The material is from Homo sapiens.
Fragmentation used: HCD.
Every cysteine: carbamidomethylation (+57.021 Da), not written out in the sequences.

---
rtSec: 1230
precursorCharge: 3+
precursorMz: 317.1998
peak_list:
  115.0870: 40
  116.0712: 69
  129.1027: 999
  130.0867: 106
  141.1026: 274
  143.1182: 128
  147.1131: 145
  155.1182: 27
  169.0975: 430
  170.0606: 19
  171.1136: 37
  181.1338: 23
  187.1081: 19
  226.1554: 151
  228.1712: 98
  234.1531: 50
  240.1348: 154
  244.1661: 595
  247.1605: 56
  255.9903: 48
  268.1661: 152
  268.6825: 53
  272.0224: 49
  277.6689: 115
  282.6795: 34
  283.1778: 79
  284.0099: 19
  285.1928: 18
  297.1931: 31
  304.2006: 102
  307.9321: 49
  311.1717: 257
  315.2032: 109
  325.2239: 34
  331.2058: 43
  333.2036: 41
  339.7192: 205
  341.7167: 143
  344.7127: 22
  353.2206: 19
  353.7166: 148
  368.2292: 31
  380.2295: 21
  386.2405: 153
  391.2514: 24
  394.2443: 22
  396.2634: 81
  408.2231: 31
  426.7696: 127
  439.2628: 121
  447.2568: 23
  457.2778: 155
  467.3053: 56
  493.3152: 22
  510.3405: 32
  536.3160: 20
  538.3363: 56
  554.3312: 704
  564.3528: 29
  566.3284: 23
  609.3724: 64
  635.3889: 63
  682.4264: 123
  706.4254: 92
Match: PAVKPAAAPK
Probability: 99%
Close rivals: none found
Modifications: none
Chemical formula: C44H76N12O11
Monoisotopic mass: 948.5757 Da
Explained intensity: 81%
Order not fixed by the main ion series: none
Fragment annotation: y1-H2O 129.1027 | y6 554.3312 | y2 244.1661 | b2 169.0975 | a2 141.1026 | PAAA internal 311.1717 | y5 457.2778 | PAA internal 240.1348 | y4 386.2405 | b3 268.1661 | y2-H2O 226.1554 | b8²⁺ 353.7166 | y1 147.1131 | y7²⁺ 341.7167 | AV-CO internal 143.1182 | y9²⁺ 426.7696 | y7 682.4264 | y6²⁺ 277.6689 | y3 315.2032 | y1-NH3 130.0867 | VK internal 228.1712 | b8 706.4254 | b4 396.2634 | b7 635.3889 | b5²⁺ 247.1605 | y7-NH3²⁺ 333.2036 | AV internal 171.1136 | VKP internal 325.2239 | b6²⁺ 282.6795 | y3-H2O 297.1931 | y4-H2O 368.2292 | PAAAP internal 408.2231 | b6 564.3528 | y8²⁺ 391.2514 | b5 493.3152 | b8-H2O²⁺ 344.7127